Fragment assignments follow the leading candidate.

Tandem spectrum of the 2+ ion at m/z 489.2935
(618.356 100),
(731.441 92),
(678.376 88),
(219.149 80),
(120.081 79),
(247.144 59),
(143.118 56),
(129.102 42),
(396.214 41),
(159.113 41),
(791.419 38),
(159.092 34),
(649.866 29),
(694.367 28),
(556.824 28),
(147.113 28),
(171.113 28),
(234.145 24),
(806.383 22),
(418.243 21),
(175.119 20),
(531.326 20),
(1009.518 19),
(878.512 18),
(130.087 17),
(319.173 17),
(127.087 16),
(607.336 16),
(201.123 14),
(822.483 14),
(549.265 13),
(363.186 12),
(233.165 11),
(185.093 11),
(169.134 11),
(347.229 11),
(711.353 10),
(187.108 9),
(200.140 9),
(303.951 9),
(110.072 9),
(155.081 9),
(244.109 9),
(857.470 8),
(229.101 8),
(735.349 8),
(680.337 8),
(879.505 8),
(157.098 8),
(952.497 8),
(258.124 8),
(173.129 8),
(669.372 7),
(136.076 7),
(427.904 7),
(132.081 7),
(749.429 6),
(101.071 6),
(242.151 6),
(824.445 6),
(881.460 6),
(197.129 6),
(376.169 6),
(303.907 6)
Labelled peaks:
y1 +R 175.119
y3 +GS 319.173
y4 +V 418.243
y5 +L 531.326
y6 +S 618.356
y7 +I 731.441
y8 +F 878.512
b2 +VF 247.144
a2 219.149
imm F 120.081
Proposed sequence: VFISLVGSR (99%)
PTMs: none; Intensity explained: 36%; Cleavages seen: 7 of 8; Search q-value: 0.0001; Organism: Mus musculus; Precursor neutral mass: 976.572 Da

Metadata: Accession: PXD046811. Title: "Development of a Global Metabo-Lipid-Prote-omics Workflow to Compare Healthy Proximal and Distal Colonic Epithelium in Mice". This one is from Mus musculus. Sample conditions: genotype: wild type; health: healthy. The sample was digested using trypsin. Peptides were fragmented with HCD and the spectra were recorded on Q Exactive HF-X.